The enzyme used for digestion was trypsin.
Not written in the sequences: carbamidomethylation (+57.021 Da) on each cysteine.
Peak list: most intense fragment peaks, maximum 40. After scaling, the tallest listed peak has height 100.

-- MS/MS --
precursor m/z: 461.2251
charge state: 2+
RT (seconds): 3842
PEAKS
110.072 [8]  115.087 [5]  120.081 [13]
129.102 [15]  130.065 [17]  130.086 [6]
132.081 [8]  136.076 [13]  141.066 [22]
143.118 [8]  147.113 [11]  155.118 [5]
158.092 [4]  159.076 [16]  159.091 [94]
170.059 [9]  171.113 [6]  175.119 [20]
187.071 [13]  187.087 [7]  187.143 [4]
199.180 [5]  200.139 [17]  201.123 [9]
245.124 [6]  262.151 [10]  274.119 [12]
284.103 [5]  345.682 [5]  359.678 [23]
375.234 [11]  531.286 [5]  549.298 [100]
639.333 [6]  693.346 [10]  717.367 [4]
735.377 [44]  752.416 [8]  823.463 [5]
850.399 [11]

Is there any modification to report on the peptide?
None to report.

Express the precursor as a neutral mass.
A neutral mass of 920.436 Da follows from (m/z − 1.00728) × 2.

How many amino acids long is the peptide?
The peptide has 8 residues.

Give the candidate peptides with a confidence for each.
ADWSSLSR
Probability: 99%
Other candidates: nothing close

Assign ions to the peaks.
- y1, 175.119
- y2, 262.151
- y3, 375.234
- y5, 549.298
- y6, 735.377
- y7, 850.399
- b2, 187.071
- y1-NH3, 158.092
- y2-NH3, 245.124
- y5-H2O, 531.286
- y6-H2O, 717.367
- y6-NH3²⁺, 359.678
- a2, 159.076
- internal SL, 201.123
- internal WS, 274.119
- W immonium, 159.091

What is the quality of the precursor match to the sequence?
Calculation gives m/z 461.2249, hence an error of +0.5 ppm.

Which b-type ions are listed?
b2.

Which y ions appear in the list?
y1, y2, y3, y5, y6 and y7.